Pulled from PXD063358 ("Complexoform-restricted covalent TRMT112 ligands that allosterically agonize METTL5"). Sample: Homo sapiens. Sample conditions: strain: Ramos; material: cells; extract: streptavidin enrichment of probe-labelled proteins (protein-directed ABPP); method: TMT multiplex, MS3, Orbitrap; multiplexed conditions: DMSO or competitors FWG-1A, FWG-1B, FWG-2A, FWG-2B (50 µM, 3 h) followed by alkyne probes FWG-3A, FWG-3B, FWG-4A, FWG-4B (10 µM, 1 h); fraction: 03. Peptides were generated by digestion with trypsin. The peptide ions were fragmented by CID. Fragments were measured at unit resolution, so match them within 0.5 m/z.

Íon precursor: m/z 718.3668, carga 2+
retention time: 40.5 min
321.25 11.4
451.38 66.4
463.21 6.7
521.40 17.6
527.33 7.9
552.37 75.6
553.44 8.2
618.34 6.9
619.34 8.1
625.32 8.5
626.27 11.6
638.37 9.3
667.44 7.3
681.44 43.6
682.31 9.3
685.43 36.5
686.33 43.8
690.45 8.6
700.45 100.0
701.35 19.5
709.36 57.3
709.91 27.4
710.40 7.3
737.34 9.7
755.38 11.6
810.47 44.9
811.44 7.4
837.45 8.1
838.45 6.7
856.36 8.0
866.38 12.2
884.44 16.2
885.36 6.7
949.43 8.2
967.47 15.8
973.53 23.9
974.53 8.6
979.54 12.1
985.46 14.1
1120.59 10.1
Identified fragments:
m/z 451.38: y(1)
m/z 463.21: b(4)
m/z 552.37: y(2)
m/z 553.44: y(2) iso1
m/z 625.32: y(7)++
m/z 626.27: b(5)
m/z 681.44: y(3)
m/z 682.31: y(3) iso1
m/z 709.36: parent-H2O++
m/z 737.34: b(6)-H2O
m/z 755.38: b(6)
m/z 810.47: y(4)
m/z 811.44: y(4) iso1
m/z 856.36: a(7)
m/z 866.38: b(7)-H2O
m/z 884.44: b(7)
m/z 885.36: b(7) iso1
m/z 967.47: b(8)-H2O
m/z 973.53: y(5)
m/z 974.53: y(5) iso1
m/z 985.46: b(8)
m/z 1120.59: y(6)
Likeliest peptide: VSEFYEETK(tmtpro)
Confidence in the match: 0.99
Modified residues: a TMTpro tag on K9
Monoisotopic mass: 1434.7203 Da
Explained intensity: 58%
Bonds covered: 7 of 8
From protein: Probable bifunctional dTTP/UTP pyrophosphatase/methyltransferase protein (ASMTL, O95671)
Residues: 141-149
Organism: Homo sapiens
Precursor neutral mass: 1434.719 Da